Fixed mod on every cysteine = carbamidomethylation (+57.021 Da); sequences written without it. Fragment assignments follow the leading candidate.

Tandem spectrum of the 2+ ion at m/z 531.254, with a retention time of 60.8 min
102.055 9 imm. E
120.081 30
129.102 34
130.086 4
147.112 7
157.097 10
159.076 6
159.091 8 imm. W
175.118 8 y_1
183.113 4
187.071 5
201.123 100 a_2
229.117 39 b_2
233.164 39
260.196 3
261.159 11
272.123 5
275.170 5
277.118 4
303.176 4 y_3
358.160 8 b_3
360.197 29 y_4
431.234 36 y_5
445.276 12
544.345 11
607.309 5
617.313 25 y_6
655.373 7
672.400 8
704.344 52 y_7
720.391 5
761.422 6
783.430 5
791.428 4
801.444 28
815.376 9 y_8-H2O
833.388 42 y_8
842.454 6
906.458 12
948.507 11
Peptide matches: {"DLESWAGGAR": "high, 99%"}
Mods: none
Calculated mass: 1060.4938 Da
Share of listed intensity explained: 56%
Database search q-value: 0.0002
From protein: Pyrroline-5-carboxylate reductase (Mp_1g01550, A0AAF6AKE8)
Observed mass: 1060.493 Da

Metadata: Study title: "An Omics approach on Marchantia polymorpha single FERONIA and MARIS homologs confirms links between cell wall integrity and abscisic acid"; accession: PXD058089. Sample organism: Marchantia polymorpha. enzyme=trypsin. The spectra come from Q Exactive Plus, and fragmentation was by HCD.